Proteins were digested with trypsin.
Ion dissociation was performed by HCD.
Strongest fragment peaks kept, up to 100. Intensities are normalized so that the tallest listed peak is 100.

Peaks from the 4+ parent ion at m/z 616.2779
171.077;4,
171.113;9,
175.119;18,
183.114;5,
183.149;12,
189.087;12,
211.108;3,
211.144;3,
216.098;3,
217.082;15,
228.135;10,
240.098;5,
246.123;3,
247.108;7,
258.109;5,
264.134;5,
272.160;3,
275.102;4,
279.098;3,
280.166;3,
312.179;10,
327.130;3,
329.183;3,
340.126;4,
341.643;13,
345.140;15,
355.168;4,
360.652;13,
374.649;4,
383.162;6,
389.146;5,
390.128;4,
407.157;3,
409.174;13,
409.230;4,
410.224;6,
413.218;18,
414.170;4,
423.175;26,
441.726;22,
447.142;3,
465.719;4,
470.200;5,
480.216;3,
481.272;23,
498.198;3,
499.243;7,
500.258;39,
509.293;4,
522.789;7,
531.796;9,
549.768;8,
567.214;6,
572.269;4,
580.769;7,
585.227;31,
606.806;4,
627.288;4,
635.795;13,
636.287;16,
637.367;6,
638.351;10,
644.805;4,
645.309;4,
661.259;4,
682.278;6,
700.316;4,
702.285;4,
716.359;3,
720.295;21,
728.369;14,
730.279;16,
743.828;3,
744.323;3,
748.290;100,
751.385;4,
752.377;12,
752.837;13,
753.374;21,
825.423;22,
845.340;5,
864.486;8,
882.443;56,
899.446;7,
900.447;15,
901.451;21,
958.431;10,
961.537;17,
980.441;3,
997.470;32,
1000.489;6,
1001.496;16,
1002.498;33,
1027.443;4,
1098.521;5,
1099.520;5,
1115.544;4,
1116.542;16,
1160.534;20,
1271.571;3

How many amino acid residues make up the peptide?
Number of residues: 22.

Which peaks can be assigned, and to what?
  175.119 y1
  312.179 y2
  500.258 y4
  728.369 y6
  825.423 y7
  882.443 y8
  441.726 y8 2+
  997.470 y9
  499.243 y9 2+
  1160.534 y10
  580.769 y10 2+
  644.805 y11 2+
  752.837 y13 2+
  572.269 y15 3+
  470.200 b5
  585.227 b6
  748.290 b7
  374.649 b7 2+
  845.340 b8
  423.175 b8 2+
  958.431 b9
  980.441 y9-NH3
  1271.571 y11-NH3
  635.795 y11-H2O 2+
  636.287 y11-NH3 2+
  700.316 y12-H2O 2+
  743.828 y13-H2O 2+
  744.323 y13-NH3 2+
  567.214 b6-H2O
  730.279 b7-H2O
  414.170 b8-H2O 2+
  1027.443 b10-H2O
  720.295 a7
  171.077 internal ST-H2O
  183.149 internal PI-CO
  189.087 internal ST
  211.144 internal PI
  217.082 internal SE
  240.098 internal EQ-H2O
  258.109 internal EQ
  279.098 internal DY
  327.130 internal SEQ-H2O
  340.126 internal HSD
  345.140 internal SEQ
  407.157 internal QYD
  645.309 y11 2+ iso1

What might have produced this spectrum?
SSAHSDYPISEQYDGPLDSTHR
Estimated probability: 0.99

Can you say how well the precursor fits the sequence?
That is an error of +1.7 ppm, since the calculated m/z is 616.2768.

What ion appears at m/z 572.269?
At m/z 572.269: y15 3+, corresponding to the last 15 residues (PISEQYDGPLDSTHR), charge 3+.

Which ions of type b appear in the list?
b5, b6, b7, b8 and b9.